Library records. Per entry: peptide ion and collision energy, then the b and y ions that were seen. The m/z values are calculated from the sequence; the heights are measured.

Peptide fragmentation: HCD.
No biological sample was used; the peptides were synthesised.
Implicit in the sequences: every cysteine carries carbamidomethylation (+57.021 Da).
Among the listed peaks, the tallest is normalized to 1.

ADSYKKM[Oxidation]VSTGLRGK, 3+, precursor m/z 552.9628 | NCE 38
147.1128 0.060 "y1"
187.0713 0.570 "b2"
204.1343 0.060 "y2"
265.6741 0.040 "y5^2+"
274.1034 0.170 "b3"
316.1979 0.080 "y6^2+"
359.7140 0.080 "y7^2+"
360.2354 0.050 "y3"
409.2481 0.030 "y8^2+"
437.1667 0.020 "b4"
473.3195 0.080 "y4"
482.7658 0.060 "y9^2+"
530.3409 0.660 "y5"
546.8134 0.190 "y10^2+"
565.2617 0.020 "b5"
610.8608 0.240 "y11^2+"
631.3886 0.800 "y6"
692.3925 0.110 "y12^2+"
693.3566 0.120 "b6"
718.4206 1.000 "y7"
735.9085 0.220 "y13^2+"
793.4219 0.100 "y14^2+"
817.4890 0.350 "y8"
964.5244 0.150 "y9"
1092.6194 0.090 "y10"

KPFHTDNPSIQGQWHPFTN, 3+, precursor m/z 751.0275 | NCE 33
133.0608 0.643 "y1"
226.1550 0.190 "b2"
234.1084 0.440 "y2"
363.6821 0.107 "b6^2+"
373.2234 0.107 "b3"
381.1768 0.095 "y3"
420.7036 0.488 "b7^2+"
465.2169 0.060 "y7^2+"
469.2299 0.405 "b8^2+"
478.2296 0.786 "y4"
512.7460 0.690 "b9^2+"
569.2880 0.107 "b10^2+"
611.3300 0.107 "b5"
615.2885 0.310 "y5"
633.3173 0.083 "b11^2+"
706.3413 0.071 "y12^2+"
725.8573 0.060 "b13^2+"
726.3569 0.262 "b6"
801.3679 0.167 "y6"
840.3999 1.000 "b7"
929.4265 0.060 "y7"
937.4526 0.060 "b8"
986.4479 0.488 "y8"
1009.4870 0.060 "b17^2+"
1024.4846 0.345 "b9"
1114.5065 0.107 "y9"
1137.5687 0.238 "b10"
1227.5906 0.060 "y10"
1265.6273 0.048 "b11"

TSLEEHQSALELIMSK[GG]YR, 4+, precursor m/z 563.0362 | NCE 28
175.1190 0.050 "y1"
189.0870 0.160 "b2"
302.1711 0.010 "b3"
334.1797 0.090 "y4^2+"
338.1823 0.140 "y2"
399.7000 0.200 "y5^2+"
431.2137 0.010 "b4"
456.2420 0.070 "y6^2+"
492.2251 0.060 "b9^2+"
512.7841 0.020 "y7^2+"
548.7671 0.140 "b10^2+"
577.3054 0.010 "y8^2+"
580.3202 0.160 "y3"
613.2884 0.510 "b11^2+"
649.9913 0.030 "y15^3+"
667.3522 0.820 "y4"
669.3659 0.050 "y10^2+"
669.8304 0.160 "b12^2+"
687.6860 0.070 "y16^3+"
716.6967 0.030 "y17^3+"
791.8927 0.010 "b14^2+"
798.3927 1.000 "y5"
911.4767 0.170 "y6"
983.4429 0.090 "b9"
1024.5608 0.040 "y7"
1096.5270 0.060 "b10"
1153.6034 0.010 "y8"
1225.5696 0.190 "b11"
1338.6536 0.060 "b12"

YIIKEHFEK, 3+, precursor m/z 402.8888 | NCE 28
147.1128 0.190 "y1"
276.1554 0.070 "y2"
277.1547 0.120 "b2"
280.6450 0.020 "y4^2+"
409.2138 0.440 "y6^2+"
423.2238 0.190 "y3"
465.7558 1.000 "y7^2+"
466.2554 0.450 "b7^2+"
522.2979 0.320 "y8^2+"
560.2827 0.190 "y4"
689.3253 0.500 "y5"
817.4203 0.540 "y6"
930.5043 0.070 "y7"
931.5036 0.030 "b7"

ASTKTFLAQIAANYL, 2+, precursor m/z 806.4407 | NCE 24
132.1019 0.010 "y1"
159.0764 0.010 "b2"
295.1652 0.500 "y2"
388.2191 0.040 "b4"
409.2082 0.190 "y3"
474.7611 0.130 "b9^2+"
480.2453 0.120 "y4"
489.2667 0.050 "b5"
531.3031 0.290 "b10^2+"
551.2824 0.190 "y5"
566.8217 0.410 "b11^2+"
602.3402 0.230 "b12^2+"
636.3351 0.100 "b6"
659.3617 0.260 "b13^2+"
664.3665 0.130 "y6"
727.4061 0.070 "y13^2+"
740.8934 1.000 "b14^2+"
749.4192 0.310 "b7"
792.4250 0.110 "y7"
820.4564 0.230 "b8"
863.4622 0.090 "y8"
948.5149 0.330 "b9"
976.5462 0.020 "y9"
1061.5990 0.350 "b10"
1132.6361 0.240 "b11"
1203.6732 0.220 "b12"
1317.7162 0.200 "b13"

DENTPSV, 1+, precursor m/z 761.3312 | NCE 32
205.1183 0.100 "y2"
245.0768 0.230 "b2"
302.1711 1.000 "y3"
359.1198 0.190 "b3"
403.2187 0.090 "y4"
460.1674 0.210 "b4"

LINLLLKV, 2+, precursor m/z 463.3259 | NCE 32
118.0863 0.080 "y1"
227.1754 0.360 "b2"
246.1812 0.420 "y2"
341.2183 1.000 "b3"
359.2653 0.280 "y3"
454.3024 0.360 "b4"
472.3493 0.160 "y4"
567.3865 0.060 "b5"
585.4334 0.110 "y5"
699.4763 0.730 "y6"
812.5604 0.170 "y7"

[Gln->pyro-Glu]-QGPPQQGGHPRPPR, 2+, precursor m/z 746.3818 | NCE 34
175.1190 0.350 "y1"
266.1135 0.420 "b3"
272.1717 0.080 "y2"
363.1663 0.120 "b4"
369.2245 1.000 "y3"
437.2437 0.080 "y8^2+"
491.2249 0.210 "b5"
619.2834 0.120 "b6"
622.3784 0.290 "y5"
662.3551 0.350 "y12^2+"
676.3049 0.090 "b7"
870.3853 0.410 "b9"
873.4802 0.120 "y8"
1123.5392 0.660 "b11"

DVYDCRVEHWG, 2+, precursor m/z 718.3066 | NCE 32
215.1026 0.200 "b2"
262.1186 0.320 "y2"
399.1775 0.230 "y3"
472.2138 0.170 "y7^2+"
493.1929 0.040 "b4"
528.2201 0.030 "y4"
529.7272 0.050 "y8^2+"
587.7509 0.450 "b9^2+"
611.2589 0.250 "y9^2+"
627.2885 0.030 "y5"
660.7932 0.120 "y10^2+"
680.7906 0.150 "b10^2+"
783.3896 0.040 "y6"
809.3246 0.140 "b6"
908.3931 0.110 "b7"
943.4203 0.250 "y7"
1037.4357 1.000 "b8"
1058.4473 0.280 "y8"
1174.4946 0.640 "b9"
1221.5106 0.260 "y9"

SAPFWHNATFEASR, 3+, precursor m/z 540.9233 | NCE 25
159.0764 0.129 "b2"
305.1532 0.032 "y5^2+"
333.1881 0.065 "y3"
462.2307 0.097 "y4"
516.7465 0.032 "y9^2+"
609.2991 0.161 "y5"
609.7861 0.145 "y10^2+"
683.3204 0.145 "y11^2+"
710.3468 0.113 "y6"
731.8467 1.000 "y12^2+"
781.3839 0.032 "y7"
895.4268 0.048 "y8"
1032.4857 0.032 "y9"

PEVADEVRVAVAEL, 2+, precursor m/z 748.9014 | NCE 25
132.1019 0.070 "y1"
227.1026 0.690 "b2"
261.1445 0.140 "y2"
326.1711 0.480 "b3"
332.1816 0.210 "y3"
397.2082 0.150 "b4"
431.2500 0.100 "y4"
512.2351 0.160 "b5"
533.7800 0.210 "b10^2+"
583.3142 0.530 "b11^2+"
618.8328 0.530 "b12^2+"
641.2777 0.100 "b6"
683.3541 1.000 "b13^2+"
757.4567 0.200 "y7"
856.5251 0.090 "y8"
985.5677 0.240 "y9"
1066.5527 0.230 "b10"
1100.5946 0.290 "y10"
1165.6212 0.370 "b11"
1171.6317 0.250 "y11"
1236.6583 0.220 "b12"
1270.7002 0.320 "y12"
1365.7009 0.090 "b13"

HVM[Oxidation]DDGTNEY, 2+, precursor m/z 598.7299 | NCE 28
182.0812 0.770 "y1"
237.1346 0.100 "b2"
311.1237 0.070 "y2"
336.1263 0.080 "b6^2+"
384.1700 0.080 "b3"
386.6501 0.100 "b7^2+"
499.1969 0.260 "b4"
508.1929 0.430 "b9^2+"
614.2239 0.290 "b5"
671.2454 0.380 "b6"
772.2930 0.470 "b7"
886.3359 1.000 "b8"
1015.3785 0.660 "b9"

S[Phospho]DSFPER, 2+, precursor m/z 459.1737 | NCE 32
175.1190 0.220 "y1"
274.6450 0.010 "y4^2+"
283.0326 0.020 "b2"
304.1616 0.050 "y2"
370.0646 0.020 "b3"
401.2143 1.000 "y3"
548.2827 0.210 "y4"
635.3148 0.090 "y5"
750.3417 0.010 "y6"

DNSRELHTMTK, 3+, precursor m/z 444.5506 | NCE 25
147.1128 0.420 "y1"
230.0771 0.125 "b2"
248.1605 0.261 "y2"
309.1574 0.614 "y5^2+"
358.1721 0.057 "b6^2+"
365.6995 0.841 "y6^2+"
379.2010 0.239 "y3"
426.7016 1.000 "b7^2+"
477.2254 0.841 "b8^2+"
480.2487 0.989 "y4"
542.7457 0.216 "b9^2+"
551.7873 0.739 "y9^2+"
593.2695 0.727 "b10^2+"
602.2529 0.909 "b5"
608.8088 0.284 "y10^2+"
617.3076 0.341 "y5"
715.3369 0.807 "b6"
852.3959 0.080 "b7"